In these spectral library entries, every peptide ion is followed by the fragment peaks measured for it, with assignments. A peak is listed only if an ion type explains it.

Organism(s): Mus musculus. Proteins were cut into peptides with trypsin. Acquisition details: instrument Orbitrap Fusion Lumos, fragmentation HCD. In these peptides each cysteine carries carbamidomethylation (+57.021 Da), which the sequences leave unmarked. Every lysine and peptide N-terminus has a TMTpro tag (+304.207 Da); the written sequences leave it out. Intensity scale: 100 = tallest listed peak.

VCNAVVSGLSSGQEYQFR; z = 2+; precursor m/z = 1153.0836
Mz 404.283; i 100; ion b1
Mz 749.394; i 96; ion b4
Mz 848.463; i 79; ion b5
Mz 1358.635; i 69; ion y12
Mz 376.288; i 58; ion a1
Mz 1457.704; i 53; ion y13
Mz 678.358; i 51; ion b3
Mz 305.214; i 47; ion cleaved tag
Mz 613.310; i 46; ion y4
Mz 947.530; i 45; ion b6
Mz 1271.603; i 34; ion y11
Mz 1101.496; i 33; ion y9
Mz 175.119; i 32; ion y1
Mz 1901.881; i 27; ion y17
Mz 1556.769; i 27; ion y14
Mz 564.314; i 25; ion b2
Mz 820.469; i 22; ion a5
Mz 721.399; i 21; ion a4
Mz 1014.465; i 20; ion y8
Mz 927.432; i 19; ion y7
Mz 1627.805; i 19; ion y15
Mz 1741.852; i 18; ion y16
Mz 346.118; i 17; ion CNA internal
Mz 1144.567; i 14; ion precursor-NH3^2+
Mz 1034.566; i 13; ion b7
Mz 305.161; i 11; ion y2-NH3
Mz 1204.662; i 10; ion b9
Mz 1214.579; i 10; ion y10
Mz 450.248; i 10; ion y3
Mz 536.319; i 10; ion a2
Mz 650.364; i 9; ion a3
Mz 1091.586; i 9; ion b8
Mz 322.188; i 8; ion y2
Mz 445.187; i 8; ion CNAV internal
Est. probability: 99%

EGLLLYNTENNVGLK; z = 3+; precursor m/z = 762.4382
Mz 621.427; i 100; ion y3
Mz 830.532; i 85; ion b5
Mz 717.448; i 85; ion b4
Mz 451.321; i 65; ion y1
Mz 604.363; i 44; ion b3
Mz 136.076; i 32; ion immonium Y
Mz 993.596; i 28; ion b6
Mz 564.404; i 17; ion y2
Mz 720.495; i 14; ion y4
Mz 1107.639; i 12; ion b7
Mz 305.215; i 11; ion cleaved tag
Mz 576.369; i 9; ion a3
Mz 491.278; i 9; ion b2
Mz 434.258; i 8; ion b1
Mz 216.098; i 7; ion NT internal
Mz 278.114; i 6; ion YN internal
Mz 229.093; i 6; ion NN internal
Mz 948.581; i 6; ion y6
Mz 834.537; i 6; ion y5
Mz 689.455; i 6; ion a4
Mz 802.531; i 5; ion a5
Mz 965.599; i 5; ion a6
Mz 198.087; i 5; ion NT-H2O internal
Mz 328.163; i 4; ion NNV internal
Est. probability: 99%

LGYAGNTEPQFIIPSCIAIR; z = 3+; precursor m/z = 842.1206
Mz 816.440; i 100; ion y7
Mz 226.119; i 56; ion PQ internal
Mz 1110.574; i 47; ion b8
Mz 929.524; i 36; ion y8
Mz 373.187; i 35; ion PQF internal
Mz 638.383; i 31; ion b3
Mz 709.420; i 27; ion b4
Mz 1189.676; i 24; ion y10
Mz 1042.609; i 24; ion y9
Mz 1415.793; i 21; ion y12 isotope
Mz 418.299; i 19; ion b1
Mz 880.483; i 18; ion b6
Mz 1414.787; i 17; ion y12
Mz 766.443; i 16; ion b5
Mz 475.320; i 13; ion b2
Mz 175.119; i 12; ion y1
Mz 486.271; i 11; ion PQFI internal
Mz 981.533; i 10; ion b7
Mz 305.214; i 10; ion cleaved tag
Mz 1092.561; i 9; ion b8-H2O
Mz 1082.578; i 8; ion a8
Mz 120.081; i 8; ion immonium F
Mz 198.123; i 8; ion PQ-CO internal
Mz 719.384; i 6; ion y6
Mz 610.387; i 6; ion a3
Mz 529.245; i 6; ion PSCIA internal
Mz 458.207; i 5; ion IPSC internal
Mz 345.123; i 4; ion PSC internal
Est. probability: 99%

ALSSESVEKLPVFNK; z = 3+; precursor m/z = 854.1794
Mz 908.554; i 100; ion y5
Mz 305.215; i 50; ion cleaved tag
Mz 451.320; i 44; ion y1
Mz 826.991; i 42; ion b10^2+
Mz 770.450; i 41; ion b9^2+
Mz 376.252; i 39; ion b1
Mz 712.430; i 30; ion y3
Mz 348.257; i 28; ion a1
Mz 565.364; i 27; ion y2
Mz 879.474; i 17; ion b6
Mz 489.337; i 17; ion b2
Mz 1107.586; i 16; ion b8
Mz 1021.637; i 12; ion y6
Mz 978.543; i 12; ion b7
Mz 792.445; i 12; ion b5
Mz 925.048; i 10; ion b12^2+
Mz 811.501; i 10; ion y4
Mz 960.534; i 9; ion b7-H2O
Mz 727.973; i 9; ion y7^2+ isotope
Mz 727.477; i 9; ion y7^2+
Mz 576.366; i 8; ion b3
Est. probability: 99%